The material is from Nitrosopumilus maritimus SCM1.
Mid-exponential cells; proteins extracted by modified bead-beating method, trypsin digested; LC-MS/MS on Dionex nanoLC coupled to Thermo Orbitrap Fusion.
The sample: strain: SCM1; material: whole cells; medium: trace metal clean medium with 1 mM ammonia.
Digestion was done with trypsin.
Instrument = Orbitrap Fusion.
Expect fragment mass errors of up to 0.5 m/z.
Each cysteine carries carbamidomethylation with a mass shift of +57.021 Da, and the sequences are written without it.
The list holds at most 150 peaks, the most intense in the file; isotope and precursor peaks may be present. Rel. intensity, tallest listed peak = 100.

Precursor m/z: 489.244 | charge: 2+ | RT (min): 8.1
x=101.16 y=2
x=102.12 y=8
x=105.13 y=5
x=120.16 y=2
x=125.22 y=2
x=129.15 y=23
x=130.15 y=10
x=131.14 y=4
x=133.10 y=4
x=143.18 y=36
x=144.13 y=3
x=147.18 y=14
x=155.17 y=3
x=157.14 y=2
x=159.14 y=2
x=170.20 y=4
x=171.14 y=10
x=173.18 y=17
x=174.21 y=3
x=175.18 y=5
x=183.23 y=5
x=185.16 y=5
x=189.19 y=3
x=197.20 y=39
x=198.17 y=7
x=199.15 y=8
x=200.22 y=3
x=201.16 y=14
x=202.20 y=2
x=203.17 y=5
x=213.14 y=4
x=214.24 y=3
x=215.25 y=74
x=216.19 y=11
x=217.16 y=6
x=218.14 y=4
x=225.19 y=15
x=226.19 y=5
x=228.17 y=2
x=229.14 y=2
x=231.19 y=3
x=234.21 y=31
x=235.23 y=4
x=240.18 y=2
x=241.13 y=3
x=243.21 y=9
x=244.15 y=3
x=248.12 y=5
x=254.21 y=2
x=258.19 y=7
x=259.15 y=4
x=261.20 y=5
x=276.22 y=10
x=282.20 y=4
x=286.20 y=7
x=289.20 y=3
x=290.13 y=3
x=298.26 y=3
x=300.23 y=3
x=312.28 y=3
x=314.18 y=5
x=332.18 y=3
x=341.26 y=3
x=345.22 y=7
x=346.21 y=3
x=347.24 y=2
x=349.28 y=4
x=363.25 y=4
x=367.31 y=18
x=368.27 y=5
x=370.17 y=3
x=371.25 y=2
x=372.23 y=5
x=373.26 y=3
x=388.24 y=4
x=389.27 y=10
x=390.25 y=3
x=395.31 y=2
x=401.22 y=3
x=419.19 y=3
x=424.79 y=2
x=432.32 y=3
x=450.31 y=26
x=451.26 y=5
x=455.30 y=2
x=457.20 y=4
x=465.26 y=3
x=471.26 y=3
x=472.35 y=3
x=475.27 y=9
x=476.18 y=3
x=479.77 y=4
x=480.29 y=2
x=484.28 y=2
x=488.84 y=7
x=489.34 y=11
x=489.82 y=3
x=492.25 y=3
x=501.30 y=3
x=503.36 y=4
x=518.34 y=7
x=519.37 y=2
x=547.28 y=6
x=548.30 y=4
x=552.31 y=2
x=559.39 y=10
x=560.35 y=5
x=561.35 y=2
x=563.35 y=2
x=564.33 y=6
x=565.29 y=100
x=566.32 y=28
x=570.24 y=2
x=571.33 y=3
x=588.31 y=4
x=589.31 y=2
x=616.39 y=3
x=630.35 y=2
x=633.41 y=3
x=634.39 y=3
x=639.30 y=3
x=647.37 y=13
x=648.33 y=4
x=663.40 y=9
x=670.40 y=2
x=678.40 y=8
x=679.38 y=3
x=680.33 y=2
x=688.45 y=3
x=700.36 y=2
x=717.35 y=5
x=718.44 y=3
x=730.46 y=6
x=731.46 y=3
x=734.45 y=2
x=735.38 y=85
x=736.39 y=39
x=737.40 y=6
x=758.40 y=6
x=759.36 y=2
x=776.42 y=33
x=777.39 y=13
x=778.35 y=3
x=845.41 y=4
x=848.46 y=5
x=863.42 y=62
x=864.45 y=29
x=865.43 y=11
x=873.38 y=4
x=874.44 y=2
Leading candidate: EIGIDSESK
Reliability: firm
Not ruled out: nothing close
PTMs: none
Monoisotopic mass: 976.4713 Da
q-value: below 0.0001
From protein: Uncharacterized protein (Nmar_1042, A9A3K6)
Position in protein: 24-32
Organism: Nitrosopumilus maritimus
Observed mass: 976.473 Da
What each peak is: 102.12 (a1+), 129.15 (y1-H2O+), 147.18 (y1+), 215.25 (a2+), 225.19 (b2-H2O+), 234.21 (y2+), 243.21 (b2+), 282.20 (b3-H2O+), 300.23 (b3+), 363.25 (y3+), 395.31 (b4-H2O+), 450.31 (y4+), 451.26 (y4+ isotope), 547.28 (y5-H2O+), 565.29 (y5+), 566.32 (y5+ isotope), 678.40 (y6+), 679.38 (y6+ isotope), 717.35 (y7-H2O+), 735.38 (y7+), 736.39 (y7+ isotope), 848.46 (y8+)